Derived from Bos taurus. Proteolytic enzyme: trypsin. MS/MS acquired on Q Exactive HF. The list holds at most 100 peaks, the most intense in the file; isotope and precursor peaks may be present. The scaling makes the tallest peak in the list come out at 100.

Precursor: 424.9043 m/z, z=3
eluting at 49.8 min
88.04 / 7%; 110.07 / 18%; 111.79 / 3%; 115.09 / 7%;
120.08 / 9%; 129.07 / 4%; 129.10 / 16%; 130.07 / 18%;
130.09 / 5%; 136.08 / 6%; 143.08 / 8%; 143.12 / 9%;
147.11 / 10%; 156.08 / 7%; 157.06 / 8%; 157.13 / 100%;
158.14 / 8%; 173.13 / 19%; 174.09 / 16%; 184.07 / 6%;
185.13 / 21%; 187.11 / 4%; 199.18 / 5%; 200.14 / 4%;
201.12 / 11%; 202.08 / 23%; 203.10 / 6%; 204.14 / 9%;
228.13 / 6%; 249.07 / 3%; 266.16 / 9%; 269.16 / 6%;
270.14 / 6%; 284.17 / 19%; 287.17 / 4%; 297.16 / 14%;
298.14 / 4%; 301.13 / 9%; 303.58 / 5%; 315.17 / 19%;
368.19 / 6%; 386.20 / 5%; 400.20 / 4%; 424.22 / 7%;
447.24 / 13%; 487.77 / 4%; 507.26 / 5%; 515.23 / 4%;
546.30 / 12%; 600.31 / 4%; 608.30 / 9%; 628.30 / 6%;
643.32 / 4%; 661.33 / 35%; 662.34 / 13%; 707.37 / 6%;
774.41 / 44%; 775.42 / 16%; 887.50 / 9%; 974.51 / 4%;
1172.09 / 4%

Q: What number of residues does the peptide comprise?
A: A total of 11 residues.

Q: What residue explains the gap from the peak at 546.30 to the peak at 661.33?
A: The interval measures 115.03 and matches aspartate (D), residue mass 115.03.

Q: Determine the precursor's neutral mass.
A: Taking the proton mass 1.00728 off the m/z and then multiplying by 3 gives 1271.691 Da.

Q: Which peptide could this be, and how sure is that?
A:
  AINSLIDVYHK	0.99

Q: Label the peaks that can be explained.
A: 147.11: y1+; 284.17: y2+; 447.24: y3+; 546.30: y4+; 661.33: y5+; 774.41: y6+; 887.50: y7+; 487.77: y8++; 185.13: b2+; 386.20: b4+; 129.10: y1-H2O+; 130.09: y1-NH3+; 266.16: y2-H2O+; 643.32: y5-H2O+; 368.19: b4-H2O+; 157.13: a2+; 173.13: int. SL-CO; 174.09: int. NS-CO; 184.07: int. NS-H2O; 200.14: int. IN-CO; 201.12: int. SL; 202.08: int. NS; 228.13: int. IN; 297.16: int. INS-H2O; 301.13: int. YH; 315.17: int. INS; 400.20: int. VYH; 515.23: int. DVYH; 88.04: D immonium; 110.07: H immonium; 136.08: Y immonium; 158.14: a2+ isotope; 662.34: y5+ isotope; 775.42: y6+ isotope

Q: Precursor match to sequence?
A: The m/z should be 424.9031 in theory, so the error is +2.9 ppm.

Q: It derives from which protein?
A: Protein S100-A8 (S100A8, P28782), residues 8 to 18; number of other genes with the same peptide: 1.

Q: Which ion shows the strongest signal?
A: The ion observed at m/z 157.13 is a2+. It represents the first 2 residues (AI), charge 1+, minus CO.

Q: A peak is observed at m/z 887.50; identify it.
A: The identity of the m/z 887.50 peak is y7+: the last 7 residues (LIDVYHK), charge 1+.